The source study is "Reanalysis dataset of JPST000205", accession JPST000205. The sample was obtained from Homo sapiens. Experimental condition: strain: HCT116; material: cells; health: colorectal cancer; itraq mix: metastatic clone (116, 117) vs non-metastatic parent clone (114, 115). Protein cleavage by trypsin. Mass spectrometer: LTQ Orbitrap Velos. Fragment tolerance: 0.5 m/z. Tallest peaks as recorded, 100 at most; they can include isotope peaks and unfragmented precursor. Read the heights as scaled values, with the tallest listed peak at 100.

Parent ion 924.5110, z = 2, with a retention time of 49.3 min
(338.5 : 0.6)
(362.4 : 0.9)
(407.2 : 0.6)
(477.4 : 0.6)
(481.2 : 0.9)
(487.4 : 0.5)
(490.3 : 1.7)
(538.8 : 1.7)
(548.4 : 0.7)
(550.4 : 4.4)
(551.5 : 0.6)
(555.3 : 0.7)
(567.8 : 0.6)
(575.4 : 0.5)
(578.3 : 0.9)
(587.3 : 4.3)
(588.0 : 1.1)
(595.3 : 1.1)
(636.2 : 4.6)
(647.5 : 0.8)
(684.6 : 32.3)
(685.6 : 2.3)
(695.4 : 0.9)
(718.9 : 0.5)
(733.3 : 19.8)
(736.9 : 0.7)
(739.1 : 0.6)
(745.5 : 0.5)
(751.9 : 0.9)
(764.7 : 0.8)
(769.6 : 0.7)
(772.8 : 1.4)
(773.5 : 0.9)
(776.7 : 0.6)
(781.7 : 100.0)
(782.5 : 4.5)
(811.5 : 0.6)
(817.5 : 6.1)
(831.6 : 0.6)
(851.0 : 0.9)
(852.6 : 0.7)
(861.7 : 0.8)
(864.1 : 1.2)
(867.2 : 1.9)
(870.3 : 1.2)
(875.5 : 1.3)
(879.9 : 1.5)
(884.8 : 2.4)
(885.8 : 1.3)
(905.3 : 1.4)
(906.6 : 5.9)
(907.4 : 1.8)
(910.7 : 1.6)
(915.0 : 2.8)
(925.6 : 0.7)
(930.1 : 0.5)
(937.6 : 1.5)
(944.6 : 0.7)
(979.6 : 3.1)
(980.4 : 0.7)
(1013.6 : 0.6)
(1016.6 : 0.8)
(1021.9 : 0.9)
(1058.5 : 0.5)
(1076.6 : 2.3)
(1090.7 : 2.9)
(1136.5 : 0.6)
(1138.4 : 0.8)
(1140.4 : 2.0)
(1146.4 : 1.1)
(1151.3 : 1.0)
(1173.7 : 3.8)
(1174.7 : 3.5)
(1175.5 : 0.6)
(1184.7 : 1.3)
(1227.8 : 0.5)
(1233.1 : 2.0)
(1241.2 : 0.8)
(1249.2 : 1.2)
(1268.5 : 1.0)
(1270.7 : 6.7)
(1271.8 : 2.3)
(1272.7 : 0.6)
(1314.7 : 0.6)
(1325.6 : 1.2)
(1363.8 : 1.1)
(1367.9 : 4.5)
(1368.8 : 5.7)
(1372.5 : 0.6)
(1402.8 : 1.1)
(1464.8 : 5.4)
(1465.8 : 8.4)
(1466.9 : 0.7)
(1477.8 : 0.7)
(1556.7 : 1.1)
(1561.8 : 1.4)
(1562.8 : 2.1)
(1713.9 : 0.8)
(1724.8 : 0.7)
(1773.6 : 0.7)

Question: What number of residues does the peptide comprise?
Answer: A total of 17 residues.

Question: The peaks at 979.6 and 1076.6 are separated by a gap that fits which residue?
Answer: That is a gap of 97.0, so it matches proline (P) (residue mass 97.1).

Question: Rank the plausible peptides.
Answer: [+144.1021]-AAPPPPPPPPPLESSPR
How sure: 99%

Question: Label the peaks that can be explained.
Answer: 550.4 a5, 587.3 y11^2, 636.2 y12^2, 684.6 y13^2, 733.3 y14^2, 781.7 y15^2, 979.6 y9, 1076.6 y10, 1173.7 y11, 1174.7 y11 iso1, 1270.7 y12, 1271.8 y12 iso1, 1367.9 y13, 1464.8 y14